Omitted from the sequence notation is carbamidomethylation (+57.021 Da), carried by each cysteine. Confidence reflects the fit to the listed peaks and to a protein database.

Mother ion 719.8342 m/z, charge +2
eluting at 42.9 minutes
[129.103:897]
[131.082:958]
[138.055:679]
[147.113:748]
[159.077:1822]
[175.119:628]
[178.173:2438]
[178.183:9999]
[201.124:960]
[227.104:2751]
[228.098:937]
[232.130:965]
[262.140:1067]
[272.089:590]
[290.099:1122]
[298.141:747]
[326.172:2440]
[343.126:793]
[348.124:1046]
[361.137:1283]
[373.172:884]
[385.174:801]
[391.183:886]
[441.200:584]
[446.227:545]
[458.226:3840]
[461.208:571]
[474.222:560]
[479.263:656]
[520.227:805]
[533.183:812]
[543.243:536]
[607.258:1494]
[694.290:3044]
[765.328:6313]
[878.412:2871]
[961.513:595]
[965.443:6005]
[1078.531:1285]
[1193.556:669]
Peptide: ASSDLSIASSEEDK
Confidence: 99%
Molecular formula: C57H95N15O28 | Calculated mass: 1437.6471 Da | Error: +4.7 ppm | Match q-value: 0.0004 | Order taken from the database: A1-S2
Assignments:
[129.103:897] y_1-18
[131.082:958] a_2
[138.055:679] unassigned
[147.113:748] y_1
[159.077:1822] b_2
[175.119:628] unassigned
[178.173:2438] unassigned
[178.183:9999] unassigned
[201.124:960] int. LS
[227.104:2751] unassigned
[228.098:937] b_3-18
[232.130:965] unassigned
[262.140:1067] y_2
[272.089:590] int. SSD-18
[290.099:1122] int. SSD
[298.141:747] unassigned
[326.172:2440] unassigned
[343.126:793] b_4-18
[348.124:1046] unassigned
[361.137:1283] b_4
[373.172:884] y_3-18
[385.174:801] unassigned
[391.183:886] y_3
[441.200:584] unassigned
[446.227:545] a_5
[458.226:3840] unassigned
[461.208:571] unassigned
[474.222:560] b_5
[479.263:656] unassigned
[520.227:805] y_4
[533.183:812] unassigned
[543.243:536] b_6-18
[607.258:1494] y_5
[694.290:3044] y_6
[765.328:6313] y_7
[878.412:2871] y_8
[961.513:595] unassigned
[965.443:6005] y_9
[1078.531:1285] y_10
[1193.556:669] y_11

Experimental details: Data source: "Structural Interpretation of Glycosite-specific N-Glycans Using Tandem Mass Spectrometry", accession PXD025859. Conditions of this sample: organism: Mus musculus; material: brain; treatment: fucosidase. enzyme=trypsin. These are HCD spectra acquired on Orbitrap Fusion Lumos.